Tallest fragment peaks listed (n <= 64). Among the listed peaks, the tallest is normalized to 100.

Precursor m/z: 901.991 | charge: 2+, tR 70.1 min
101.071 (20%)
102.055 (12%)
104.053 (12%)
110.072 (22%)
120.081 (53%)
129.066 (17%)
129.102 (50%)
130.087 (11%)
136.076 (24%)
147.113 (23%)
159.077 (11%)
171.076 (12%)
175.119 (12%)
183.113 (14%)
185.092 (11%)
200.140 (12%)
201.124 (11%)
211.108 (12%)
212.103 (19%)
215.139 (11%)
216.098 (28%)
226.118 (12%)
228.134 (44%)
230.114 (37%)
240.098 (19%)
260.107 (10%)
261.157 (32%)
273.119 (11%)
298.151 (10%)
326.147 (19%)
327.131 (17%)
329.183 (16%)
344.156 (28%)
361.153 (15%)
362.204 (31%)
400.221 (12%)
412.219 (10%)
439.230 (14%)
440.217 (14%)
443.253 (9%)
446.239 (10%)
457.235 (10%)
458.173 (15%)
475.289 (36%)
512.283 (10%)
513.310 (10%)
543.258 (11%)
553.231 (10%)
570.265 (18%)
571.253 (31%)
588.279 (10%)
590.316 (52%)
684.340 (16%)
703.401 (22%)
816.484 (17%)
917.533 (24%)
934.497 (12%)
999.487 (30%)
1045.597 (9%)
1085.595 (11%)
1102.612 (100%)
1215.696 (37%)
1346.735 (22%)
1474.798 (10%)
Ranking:
1. LNTGAMIGQTLIDLTNK [99%]
Intensity explained: 70%
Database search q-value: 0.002
Precursor neutral mass: 1801.967 Da
Peptide ends: one end was not made by the enzyme
Order not fixed by the main ion series: L1-N2, G4-A5
What each peak is:
y(1): 147.113
y(2): 261.157
y(3): 362.204
y(4): 475.289
y(5): 590.316
y(6): 703.401
y(7): 816.484
y(8): 917.533
y(9): 1045.597
y(10): 1102.612
y(11): 1215.696
y(12): 1346.735
y(14): 1474.798
b(2): 228.134
b(3): 329.183
b(6): 588.279
y(1)-H2O: 129.102
y(1)-NH3: 130.087
y(10)-NH3: 1085.595
b(2)-NH3: 211.108
b(5)-H2O: 439.230
b(5)-NH3: 440.217
b(6)-NH3: 571.253
b(7)-NH3: 684.340
a(2): 200.140
int GA: 129.066
int TG: 159.077
int QT-H2O: 212.103
int TL: 215.139
int NT: 216.098
int QT: 230.114
int GAM: 260.107
int NTG: 273.119
int NTGA: 344.156
int TGAM: 361.153
int IGQT: 400.221
int TLID: 443.253
imm. Q: 101.071
imm. M: 104.053

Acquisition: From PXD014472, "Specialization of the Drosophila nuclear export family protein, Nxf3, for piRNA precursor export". The sample was taken from Drosophila melanogaster. Sample details: strain: w1118; material: ovary; genotype: wild type (control); time: 3-5 days old; treatment: Nxf3 immunoprecipitation; extract: anti-Nxf3 immunoprecipitate, on-bead trypsin digest. Digest: trypsin. Mass spectrometer Q Exactive HF, fragmentation HCD.